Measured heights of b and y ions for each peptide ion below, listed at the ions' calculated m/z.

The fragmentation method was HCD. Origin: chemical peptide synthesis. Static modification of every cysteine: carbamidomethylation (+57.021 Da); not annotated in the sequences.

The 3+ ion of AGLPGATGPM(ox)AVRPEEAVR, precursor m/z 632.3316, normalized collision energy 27
- 242.150 / 111 b3
- 568.309 / 37 b7
- 635.832 / 74 y11^2
- 664.343 / 222 y12^2
- 714.867 / 259 y13^2
- 750.385 / 148 y14^2
- 778.896 / 407 y15^2
- 827.422 / 999 y16^2

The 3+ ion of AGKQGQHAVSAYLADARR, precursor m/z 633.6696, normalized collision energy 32
- 129.066 / 20 b2
- 175.119 / 160 y1
- 201.632 / 210 y3^2
- 257.161 / 90 b3
- 294.664 / 20 y5^2
- 385.219 / 160 b4
- 389.701 / 50 b8^2
- 402.257 / 60 y3
- 439.236 / 30 b9^2
- 517.284 / 30 y4
- 518.270 / 30 b11^2
- 561.307 / 60 y10^2
- 570.299 / 60 b6
- 588.321 / 40 y5
- 596.825 / 130 y11^2
- 599.802 / 50 b12^2
- 665.355 / 310 y12^2
- 707.358 / 30 b7
- 729.384 / 140 y13^2
- 749.376 / 70 b15^2
- 757.895 / 999 y14^2
- 778.395 / 40 b8
- 821.924 / 500 y15^2
- 862.945 / 50 b17^2
- 1022.538 / 30 y9
- 1497.745 / 30 b15

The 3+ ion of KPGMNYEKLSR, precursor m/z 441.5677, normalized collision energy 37
- 175.119 / 460 y1
- 226.155 / 60 b2
- 252.169 / 40 y4^2
- 262.151 / 450 y2
- 283.176 / 20 b3
- 375.235 / 799 y3
- 398.222 / 80 y6^2
- 414.217 / 40 b4
- 455.243 / 140 y7^2
- 503.330 / 999 y4
- 520.763 / 100 y8^2
- 528.260 / 130 b5
- 549.274 / 290 y9^2
- 597.800 / 240 y10^2
- 632.373 / 679 y5
- 691.323 / 60 b6
- 795.436 / 529 y6
- 820.366 / 40 b7
- 909.479 / 629 y7
- 1040.519 / 210 y8
- 1097.541 / 599 y9

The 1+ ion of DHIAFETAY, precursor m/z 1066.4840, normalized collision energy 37
- 253.093 / 999 b2
- 366.177 / 360 b3
- 437.214 / 130 b4
- 584.283 / 20 b5

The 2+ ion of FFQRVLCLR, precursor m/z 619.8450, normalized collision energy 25
- 175.119 / 999 y1
- 288.203 / 166 y2
- 295.144 / 300 b2
- 448.234 / 200 y3
- 472.777 / 166 y7^2
- 476.247 / 133 b7^2
- 561.318 / 400 y4
- 579.304 / 266 b4
- 660.386 / 533 y5
- 678.372 / 100 b5
- 791.456 / 400 b6
- 951.487 / 200 b7
- 1064.571 / 633 b8

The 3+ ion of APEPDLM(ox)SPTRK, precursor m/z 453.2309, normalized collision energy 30
- 147.113 / 20 y1
- 169.097 / 140 b2
- 251.161 / 50 y4^2
- 294.677 / 30 y5^2
- 298.140 / 70 b3
- 368.195 / 40 y6^2
- 404.262 / 20 y3
- 424.737 / 130 y7^2
- 482.250 / 50 y8^2
- 501.314 / 270 y4
- 510.219 / 30 b5
- 530.776 / 999 y9^2
- 588.346 / 310 y5
- 595.298 / 70 y10^2
- 623.304 / 80 b6
- 643.824 / 60 y11^2
- 735.382 / 80 y6
- 848.466 / 40 y7
- 963.493 / 40 y8
- 1060.546 / 50 y9